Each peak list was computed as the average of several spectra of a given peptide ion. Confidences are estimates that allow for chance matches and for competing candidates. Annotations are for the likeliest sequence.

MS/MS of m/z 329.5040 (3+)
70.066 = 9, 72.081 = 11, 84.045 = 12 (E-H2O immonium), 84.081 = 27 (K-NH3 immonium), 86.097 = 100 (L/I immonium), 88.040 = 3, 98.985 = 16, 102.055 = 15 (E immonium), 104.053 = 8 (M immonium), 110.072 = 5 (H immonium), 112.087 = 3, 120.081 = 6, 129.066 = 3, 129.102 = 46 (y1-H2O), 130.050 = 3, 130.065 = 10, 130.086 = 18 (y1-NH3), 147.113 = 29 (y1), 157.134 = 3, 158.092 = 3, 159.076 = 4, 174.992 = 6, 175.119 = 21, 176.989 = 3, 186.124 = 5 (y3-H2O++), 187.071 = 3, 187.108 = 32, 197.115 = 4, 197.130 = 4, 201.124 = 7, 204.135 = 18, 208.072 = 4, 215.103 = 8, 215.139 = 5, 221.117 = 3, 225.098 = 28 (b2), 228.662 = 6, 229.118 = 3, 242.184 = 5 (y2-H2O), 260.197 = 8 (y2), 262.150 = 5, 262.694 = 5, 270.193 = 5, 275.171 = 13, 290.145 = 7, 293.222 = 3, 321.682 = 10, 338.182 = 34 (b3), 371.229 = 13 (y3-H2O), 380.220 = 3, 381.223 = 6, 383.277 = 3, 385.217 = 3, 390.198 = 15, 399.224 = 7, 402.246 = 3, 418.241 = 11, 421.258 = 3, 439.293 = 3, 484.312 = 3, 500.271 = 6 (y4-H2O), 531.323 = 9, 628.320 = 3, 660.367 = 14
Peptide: SHLMEELK - 99%
Share of listed intensity explained: 52%; Bonds covered: 4 of 7; Species: Escherichia coli; Order not fixed by the main ion series: S1-H2, M4-E6

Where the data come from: Origin (species): Escherichia coli. Spectra were acquired by HCD fragmentation.